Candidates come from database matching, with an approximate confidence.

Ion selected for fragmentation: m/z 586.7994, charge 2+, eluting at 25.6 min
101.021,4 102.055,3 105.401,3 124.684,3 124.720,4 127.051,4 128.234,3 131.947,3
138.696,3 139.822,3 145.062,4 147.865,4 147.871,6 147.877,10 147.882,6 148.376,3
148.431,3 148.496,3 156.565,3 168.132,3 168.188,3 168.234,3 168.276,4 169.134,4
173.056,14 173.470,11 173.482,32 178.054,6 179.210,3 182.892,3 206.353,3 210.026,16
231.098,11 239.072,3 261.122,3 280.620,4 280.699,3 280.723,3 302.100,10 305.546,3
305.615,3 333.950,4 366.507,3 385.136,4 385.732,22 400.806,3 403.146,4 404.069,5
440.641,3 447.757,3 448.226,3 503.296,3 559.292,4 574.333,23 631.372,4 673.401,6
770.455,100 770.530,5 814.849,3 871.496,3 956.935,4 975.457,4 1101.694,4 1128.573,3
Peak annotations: 503.296: y4 | 574.333: y5 +A | 673.401: y6 +V | 770.455: y7 +P | 385.732: y7 2+ | 871.496: y8 +T | 173.056: b2 +GD | 302.100: b3 +E | 403.146: b4 +T | 385.136: b4-H2O | 145.062: a2 | 231.098: int(ET) | 102.055: Imm-E
Possible identities: {"GDETPVAQTVR": 0.99}
Molecular formula: C48H81N15O19 | Theoretical neutral mass: 1171.5833 Da | Precursor mass error: +0.8 ppm | Matched intensity: 47% | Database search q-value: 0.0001 | Organism: Nitratidesulfovibrio vulgaris

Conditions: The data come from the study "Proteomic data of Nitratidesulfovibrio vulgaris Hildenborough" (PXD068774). The sample material stems from Nitratidesulfovibrio vulgaris str. Hildenborough. Proteins were subjected to digestion with trypsin. Mass spectrometer Orbitrap Fusion, fragmentation HCD.